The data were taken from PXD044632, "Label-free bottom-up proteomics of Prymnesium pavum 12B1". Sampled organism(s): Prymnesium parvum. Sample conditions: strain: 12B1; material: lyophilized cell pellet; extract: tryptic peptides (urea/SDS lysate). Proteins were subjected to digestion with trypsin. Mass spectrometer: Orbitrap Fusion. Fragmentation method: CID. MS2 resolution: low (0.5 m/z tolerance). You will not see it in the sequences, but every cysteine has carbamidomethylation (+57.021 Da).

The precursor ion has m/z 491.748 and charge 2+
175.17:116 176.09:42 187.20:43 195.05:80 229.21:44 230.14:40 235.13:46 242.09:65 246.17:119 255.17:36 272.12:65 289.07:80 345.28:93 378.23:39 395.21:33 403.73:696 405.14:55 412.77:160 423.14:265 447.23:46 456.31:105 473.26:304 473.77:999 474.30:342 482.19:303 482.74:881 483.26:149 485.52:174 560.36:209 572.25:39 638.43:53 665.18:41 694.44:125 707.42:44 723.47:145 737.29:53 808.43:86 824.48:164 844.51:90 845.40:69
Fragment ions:
* 175.17 = y1
* 229.21 = y2-17
* 242.09 = b3-18
* 246.17 = y2
* 345.28 = y3
* 395.21 = a4
* 403.73 = y7-18^2
* 405.14 = b4-18
* 412.77 = y7^2
* 423.14 = b4
* 447.23 = y8-18^2
* 456.31 = y4-17 or y8^2
* 473.26 = y4
* 482.74 = precursor-18^2
* 560.36 = y5
* 638.43 = b6
* 723.47 = y6
* 737.29 = b7
* 808.43 = b8
* 824.48 = y7
Assignment: ASTYSQVAR - near certain
Mods: none | Elemental formula: C41H67N13O15 | Calculated mass: 981.4880 Da | Explained intensity: 56% | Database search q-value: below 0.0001 | Protein's organism: Prymnesium parvum | Neutral mass: 981.481 Da